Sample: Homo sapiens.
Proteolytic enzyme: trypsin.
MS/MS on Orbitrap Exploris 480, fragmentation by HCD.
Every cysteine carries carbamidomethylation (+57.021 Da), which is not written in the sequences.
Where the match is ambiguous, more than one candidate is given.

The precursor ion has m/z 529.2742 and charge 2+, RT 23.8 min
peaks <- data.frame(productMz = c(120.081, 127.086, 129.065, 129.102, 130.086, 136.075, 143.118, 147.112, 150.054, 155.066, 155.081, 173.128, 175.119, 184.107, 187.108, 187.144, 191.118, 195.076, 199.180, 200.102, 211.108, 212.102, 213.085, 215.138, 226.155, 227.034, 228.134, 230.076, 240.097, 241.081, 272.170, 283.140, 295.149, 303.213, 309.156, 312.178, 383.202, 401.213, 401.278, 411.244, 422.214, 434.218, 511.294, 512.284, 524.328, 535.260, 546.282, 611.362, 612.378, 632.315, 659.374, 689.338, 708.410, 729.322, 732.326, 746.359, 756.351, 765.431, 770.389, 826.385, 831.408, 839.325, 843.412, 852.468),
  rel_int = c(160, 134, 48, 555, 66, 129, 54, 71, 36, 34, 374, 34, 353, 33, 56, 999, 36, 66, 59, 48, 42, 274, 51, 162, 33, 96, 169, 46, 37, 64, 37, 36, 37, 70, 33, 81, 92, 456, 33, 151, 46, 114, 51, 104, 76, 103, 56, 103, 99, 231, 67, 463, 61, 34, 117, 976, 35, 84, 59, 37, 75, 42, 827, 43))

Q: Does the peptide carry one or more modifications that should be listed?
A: None.

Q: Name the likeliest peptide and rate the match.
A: {"TLPGGPTGMAR": "firm"}

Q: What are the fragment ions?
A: 127.086 -> int(PG-CO), 155.081 -> int(PG), 175.119 -> y1, 187.144 -> a2, 212.102 -> int(PGG), 215.138 -> b2, 309.156 -> int(PGGP), 422.214 -> y9^2, 434.218 -> y4, 535.260 -> y5, 632.315 -> y6, 689.338 -> y7, 746.359 -> y8, 826.385 -> y9-NH3, 843.412 -> y9

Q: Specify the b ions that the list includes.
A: b2.

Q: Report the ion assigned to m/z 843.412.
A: m/z 843.412 = y9; the last 9 residues (PGGPTGMAR), charge 1+.

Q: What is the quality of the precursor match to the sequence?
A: Error in ppm: -4.5 (calculated m/z 529.2766).

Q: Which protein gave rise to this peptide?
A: Inositol-trisphosphate 3-kinase A (ITPKA, P23677), residues 2 to 12.